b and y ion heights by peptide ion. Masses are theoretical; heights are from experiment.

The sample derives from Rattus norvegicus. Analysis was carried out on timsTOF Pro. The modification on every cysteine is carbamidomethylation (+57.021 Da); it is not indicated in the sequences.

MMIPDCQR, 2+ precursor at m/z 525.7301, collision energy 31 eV
(263.088,14) = b2|(303.178,12) = y2|(376.172,12) = b3|
(463.208,23) = y3|(578.235,18) = y4|(675.288,100) = y5|
(788.372,35) = y6|(919.412,18) = y7

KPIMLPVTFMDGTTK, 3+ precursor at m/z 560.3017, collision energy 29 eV
(390.246,86) = b7++|(470.280,100) = b4|(583.364,76) = b5|
(652.297,95) = y6|(779.485,52) = b7|(799.365,43) = y7|
(900.413,25) = y8|(1453.743,10) = y13

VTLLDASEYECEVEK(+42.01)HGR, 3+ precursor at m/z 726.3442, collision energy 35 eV
(369.199,5) = y3|(427.292,54) = b4|(528.748,63) = y8++|
(539.305,30) = y4|(542.318,23) = b5|(593.269,43) = y9++|
(613.356,49) = b6|(668.347,19) = y5|(674.801,11) = y10++|
(739.322,30) = y11++|(767.416,29) = y6|(782.838,39) = y12++|
(818.357,54) = y13++|(875.870,100) = y14++|(896.458,31) = y7|
(932.413,84) = y15++|(988.955,25) = y16++|(1039.478,41) = y17++|
(1056.489,39) = y8|(1185.532,32) = y9|(1348.595,7) = y10

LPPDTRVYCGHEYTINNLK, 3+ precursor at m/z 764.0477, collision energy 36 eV
(211.144,88) = b2|(374.240,43) = y3|(488.283,52) = y4|
(566.293,53) = y9++|(934.460,69) = y15++|(1040.500,100) = y17++|
(1072.515,46) = b18++|(1089.026,61) = y18++

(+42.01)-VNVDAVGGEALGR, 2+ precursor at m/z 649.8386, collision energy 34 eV
(232.140,6) = y2|(256.129,2) = b2|(345.224,2) = y3|
(355.198,5) = b3|(416.262,7) = y4|(470.225,2) = b4|
(541.262,1) = b5|(545.304,10) = y5|(602.326,15) = y6|
(640.330,2) = b6|(659.347,100) = y7|(697.352,1) = b7|
(758.416,43) = y8|(883.416,2) = b9|(954.453,2) = b10|
(1067.537,3) = b11|(1124.558,2) = b12

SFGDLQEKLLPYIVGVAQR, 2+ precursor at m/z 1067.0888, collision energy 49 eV
(235.108,100) = b2|(374.215,57) = y3|(407.156,23) = b4|
(473.283,46) = y4|(520.240,94) = b5|(530.305,92) = y5|
(629.373,54) = y6|(648.299,78) = b6|(742.457,83) = y7|
(777.341,54) = b7|(905.436,94) = b8|(905.520,53) = y8|
(1002.573,93) = y9|(1018.520,52) = b9|(1115.657,93) = y10|
(1131.604,47) = b10|(1228.741,38) = y11|(1356.836,9) = y12

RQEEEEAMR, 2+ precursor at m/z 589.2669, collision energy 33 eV
(377.197,35) = y3|(414.210,100) = b3|(506.239,60) = y4|
(635.282,45) = y5|(672.295,50) = b5|(764.324,56) = y6|
(801.337,52) = b6|(893.367,12) = y7|(1003.415,51) = b8|
(1021.425,56) = y8

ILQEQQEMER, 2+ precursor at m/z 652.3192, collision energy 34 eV
(227.175,24) = b2|(304.162,31) = y2|(355.234,10) = b3|
(435.202,67) = y3|(484.277,42) = b4|(564.245,59) = y4|
(612.335,37) = b5|(692.303,49) = y5|(740.394,26) = b6|
(820.362,78) = y6|(869.436,11) = b7|(949.404,100) = y7|
(1000.477,20) = b8|(1077.463,37) = y8|(1190.547,18) = y9

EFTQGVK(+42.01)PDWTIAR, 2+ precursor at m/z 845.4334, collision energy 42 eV
(246.156,30) = y2|(277.118,24) = b2|(359.240,9) = y3|
(378.166,33) = b3|(460.288,18) = y4|(506.225,24) = b4|
(563.246,37) = b5|(646.367,27) = y5|(662.314,46) = b6|
(761.394,13) = y6|(832.420,45) = b7|(858.447,100) = y7|
(929.473,4) = b8|(1028.552,41) = y8|(1044.500,4) = b9|
(1127.621,15) = y9|(1184.642,24) = y10|(1312.701,15) = y11|
(1331.627,21) = b11|(1413.749,15) = y12

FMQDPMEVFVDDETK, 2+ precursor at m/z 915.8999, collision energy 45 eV
(279.116,71) = b2|(377.203,91) = y3|(407.175,55) = b3|
(492.230,90) = y4|(522.202,49) = b4|(607.257,58) = y5|
(706.325,100) = y6|(750.295,41) = b6|(853.394,89) = y7|
(879.338,40) = b7|(952.462,53) = y8|(978.406,57) = b8|
(1081.505,60) = y9|(1224.543,22) = b10|(1309.598,99) = y11|
(1424.625,51) = y12

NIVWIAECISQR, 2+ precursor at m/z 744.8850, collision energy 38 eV
(228.134,68) = b2|(327.203,76) = b3|(390.210,100) = y3|
(513.282,48) = b4|(626.366,45) = b5|(663.324,18) = y5|
(792.367,26) = y6|(826.446,18) = b7|(863.404,68) = y7|
(976.488,34) = y8|(1099.560,15) = b9|(1162.567,20) = y9|
(1261.636,60) = y10

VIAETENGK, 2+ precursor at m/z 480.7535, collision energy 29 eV
(213.160,22) = b2|(514.287,32) = b5|(548.267,39) = y5|
(643.330,11) = b6|(677.310,41) = y6|(748.347,100) = y7|
(757.373,21) = b7|(861.431,36) = y8

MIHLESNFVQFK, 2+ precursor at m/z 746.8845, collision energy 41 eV
(382.191,100) = b3|(624.317,28) = b5|(869.452,26) = y7|
(972.461,11) = b8|(1111.578,18) = y9|(1248.637,27) = y10

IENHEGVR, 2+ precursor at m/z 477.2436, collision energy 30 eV
(331.209,34) = y3|(357.177,64) = b3|(460.251,95) = y4|
(494.236,28) = b4|(597.310,38) = y5|(623.278,24) = b5|
(680.300,39) = b6|(711.353,100) = y6|(779.368,27) = b7|
(840.396,22) = y7